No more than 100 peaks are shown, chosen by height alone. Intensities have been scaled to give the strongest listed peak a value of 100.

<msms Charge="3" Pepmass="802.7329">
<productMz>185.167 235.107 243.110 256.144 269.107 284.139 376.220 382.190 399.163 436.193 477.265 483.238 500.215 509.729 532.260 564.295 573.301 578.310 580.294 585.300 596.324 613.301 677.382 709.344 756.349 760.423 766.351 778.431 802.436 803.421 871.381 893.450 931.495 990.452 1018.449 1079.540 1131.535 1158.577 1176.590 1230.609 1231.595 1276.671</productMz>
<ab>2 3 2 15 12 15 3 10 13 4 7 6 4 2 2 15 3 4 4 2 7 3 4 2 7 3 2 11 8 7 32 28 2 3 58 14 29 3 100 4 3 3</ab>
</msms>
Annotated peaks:
m/z 376.22: y3
m/z 477.27: y4
m/z 564.30: y5
m/z 677.38: y6
m/z 778.43: y7
m/z 893.45: y8
m/z 1079.54: y9
m/z 1176.59: y10
m/z 269.11: b2
m/z 382.19: b3
m/z 483.24: b4
m/z 596.32: b5
m/z 756.35: b6
m/z 871.38: b7
m/z 436.19: b7 2+
m/z 1018.45: b8
m/z 509.73: b8 2+
m/z 1131.54: b9
m/z 1230.61: b10
m/z 760.42: y7-H2O
m/z 1158.58: y10-H2O
m/z 580.29: y10-NH3 2+
m/z 578.31: b5-H2O
m/z 990.45: a8
m/z 256.14: internal PW-CO
m/z 284.14: internal PW
m/z 399.16: internal PWD
m/z 500.22: internal PWDT
m/z 613.30: internal PWDTL
Call: MHITLC(+57.02)DFIVPWDTLSTTQK 0.99
Modifications: carbamidomethylation on C6
Monoisotopic mass: 2405.1759 Da
Bonds covered: 16 of 19
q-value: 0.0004
Organism: Homo sapiens
Neutral mass: 2405.177 Da
Stretches of unproven order: M1-H2, T18-K20

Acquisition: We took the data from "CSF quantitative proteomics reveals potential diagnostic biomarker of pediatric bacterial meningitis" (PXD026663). The sample derives from Homo sapiens. Recorded for this sample: material: cerebrospinal fluid. Proteins were digested with trypsin. Acquired on Q Exactive. These are deconvoluted peaks, so an ion of higher charge, the precursor included, can appear at its 1+ m/z.